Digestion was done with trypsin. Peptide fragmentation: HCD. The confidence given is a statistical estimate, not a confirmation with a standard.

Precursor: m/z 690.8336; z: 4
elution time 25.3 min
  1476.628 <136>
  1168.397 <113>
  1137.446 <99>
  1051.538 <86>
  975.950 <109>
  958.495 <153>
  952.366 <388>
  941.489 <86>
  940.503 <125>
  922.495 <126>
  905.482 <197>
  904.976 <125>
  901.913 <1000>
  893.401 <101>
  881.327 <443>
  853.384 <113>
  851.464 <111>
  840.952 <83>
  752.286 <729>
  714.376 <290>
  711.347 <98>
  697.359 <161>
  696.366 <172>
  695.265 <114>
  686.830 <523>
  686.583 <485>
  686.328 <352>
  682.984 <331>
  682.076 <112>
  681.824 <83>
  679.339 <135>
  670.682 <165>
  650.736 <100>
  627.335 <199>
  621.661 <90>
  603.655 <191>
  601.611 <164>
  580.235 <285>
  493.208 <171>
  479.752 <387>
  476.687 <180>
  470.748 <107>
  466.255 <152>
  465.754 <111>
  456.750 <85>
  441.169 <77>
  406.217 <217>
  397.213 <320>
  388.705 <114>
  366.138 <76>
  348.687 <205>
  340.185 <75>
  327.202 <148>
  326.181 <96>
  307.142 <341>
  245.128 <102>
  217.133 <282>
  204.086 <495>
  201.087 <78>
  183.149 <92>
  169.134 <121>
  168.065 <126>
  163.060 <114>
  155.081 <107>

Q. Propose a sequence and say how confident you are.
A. QSKPVSSPFPTKPLEGQAEGDSGEC(cam)K [99%]

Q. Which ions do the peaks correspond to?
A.
ion	m/z
y17^2+	901.913
y7	752.286
prec-NH3^4+ isotope	686.830
prec-NH3^4+	686.583
y8	881.327
y9	952.366
b9^2+	479.752
prec-H2O^4+	686.328
y2	307.142
y19^3+	682.984
b8-H2O^2+	397.213
b7	714.376
y5	580.235
internal PF-CO	217.133
b8^2+	406.217
b7-H2O^2+	348.687
b17^2+ isotope	905.482
b17^3+	603.655
y9^2+	476.687
b7-H2O	696.366
y4	493.208
y17^3+	601.611
b9	958.495
internal PTK	327.202
y14	1476.628
b17^2+	904.976
b18^2+	940.503
y6	695.265
y16^2+	853.384
b9-H2O^2+	470.748
internal PF	245.128
y17-NH3^2+	893.401
y11	1137.446
b3-H2O	326.181
b16^2+	840.952
internal AE	201.087
y8^2+	441.169
internal PLE	340.185